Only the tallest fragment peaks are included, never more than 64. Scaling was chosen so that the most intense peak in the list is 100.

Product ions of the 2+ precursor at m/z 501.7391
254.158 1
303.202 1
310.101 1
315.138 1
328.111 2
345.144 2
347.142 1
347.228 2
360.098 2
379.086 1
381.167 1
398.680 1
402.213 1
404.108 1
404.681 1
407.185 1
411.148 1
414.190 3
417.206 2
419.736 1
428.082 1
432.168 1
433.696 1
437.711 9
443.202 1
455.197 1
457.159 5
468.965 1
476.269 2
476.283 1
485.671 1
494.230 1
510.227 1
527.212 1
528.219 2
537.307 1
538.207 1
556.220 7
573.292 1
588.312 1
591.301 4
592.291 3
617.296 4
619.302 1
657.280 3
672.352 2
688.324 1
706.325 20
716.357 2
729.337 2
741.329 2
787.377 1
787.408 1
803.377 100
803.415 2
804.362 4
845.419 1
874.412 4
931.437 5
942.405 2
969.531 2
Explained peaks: 328.111: int PDD; 347.228: y(3); 437.711: y(8)^2; 457.159: int PDDE; 476.269: y(4); 527.212: b(6); 556.220: int PDDEV; 573.292: y(5)-H2O; 591.301: y(5); 706.325: y(6); 803.377: y(7); 874.412: y(8); 931.437: y(9)
Putative IDs: {"AGAPDDEVTK": 0.99}
PTMs: none
Molecular formula: C41H67N11O18
Calculated mass: 1001.4666 Da
Share of listed intensity explained: 69%
Species: Caulobacter vibrioides
Neutral mass: 1001.464 Da

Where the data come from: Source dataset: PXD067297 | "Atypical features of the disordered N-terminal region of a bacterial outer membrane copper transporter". Derived from Caulobacter vibrioides NA1000. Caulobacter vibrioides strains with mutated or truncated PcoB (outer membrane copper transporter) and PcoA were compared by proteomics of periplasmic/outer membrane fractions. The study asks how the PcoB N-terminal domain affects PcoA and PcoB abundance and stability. Experimental condition: strain: NA1000; medium: PYE. Proteins were cut into peptides with trypsin. MS used: timsTOF Pro.